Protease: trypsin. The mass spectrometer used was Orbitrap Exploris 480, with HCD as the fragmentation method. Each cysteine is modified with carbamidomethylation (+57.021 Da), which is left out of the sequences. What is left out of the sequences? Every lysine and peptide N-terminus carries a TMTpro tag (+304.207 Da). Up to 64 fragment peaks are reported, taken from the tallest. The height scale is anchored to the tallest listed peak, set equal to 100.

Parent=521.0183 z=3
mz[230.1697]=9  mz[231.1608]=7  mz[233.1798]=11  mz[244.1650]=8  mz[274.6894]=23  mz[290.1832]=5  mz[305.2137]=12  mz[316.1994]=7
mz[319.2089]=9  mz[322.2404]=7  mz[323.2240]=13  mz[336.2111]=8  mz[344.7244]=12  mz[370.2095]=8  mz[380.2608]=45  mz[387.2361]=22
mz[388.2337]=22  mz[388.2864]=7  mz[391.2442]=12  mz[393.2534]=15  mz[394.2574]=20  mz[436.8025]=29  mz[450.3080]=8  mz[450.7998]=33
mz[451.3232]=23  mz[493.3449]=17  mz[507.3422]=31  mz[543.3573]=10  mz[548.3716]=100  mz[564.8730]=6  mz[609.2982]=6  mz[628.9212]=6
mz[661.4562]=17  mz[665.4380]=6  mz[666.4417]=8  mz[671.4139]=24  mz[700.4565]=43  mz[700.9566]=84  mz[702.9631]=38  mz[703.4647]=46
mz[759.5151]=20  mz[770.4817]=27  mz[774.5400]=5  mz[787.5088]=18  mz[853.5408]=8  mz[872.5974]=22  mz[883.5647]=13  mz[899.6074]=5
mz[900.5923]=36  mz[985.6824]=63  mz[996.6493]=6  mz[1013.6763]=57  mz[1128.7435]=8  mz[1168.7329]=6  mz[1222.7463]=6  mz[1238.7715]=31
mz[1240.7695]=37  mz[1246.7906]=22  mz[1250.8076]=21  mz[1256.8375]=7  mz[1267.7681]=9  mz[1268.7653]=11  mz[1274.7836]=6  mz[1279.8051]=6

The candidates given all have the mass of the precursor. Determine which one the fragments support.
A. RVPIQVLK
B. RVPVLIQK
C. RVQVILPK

Choose C, RVQVILPK.

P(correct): 99%
Explained peaks: {"b1++": 231.1608, "y2++": 274.6894, "intact tag": 305.2137, "b3-NH3++": 336.2111, "b3++": 344.7244, "b4++": 394.2574, "b5++": 450.7998, "y1": 451.3232, "b6++": 507.3422, "b2-NH3": 543.3573, "y2": 548.3716, "y3": 661.4562, "b3-NH3": 671.4139, "a4": 759.5151, "b4-NH3": 770.4817, "y4": 774.5400, "b4": 787.5088, "a5": 872.5974, "b5-NH3": 883.5647, "b5": 900.5923, "a6": 985.6824, "b6-NH3": 996.6493, "b6": 1013.6763}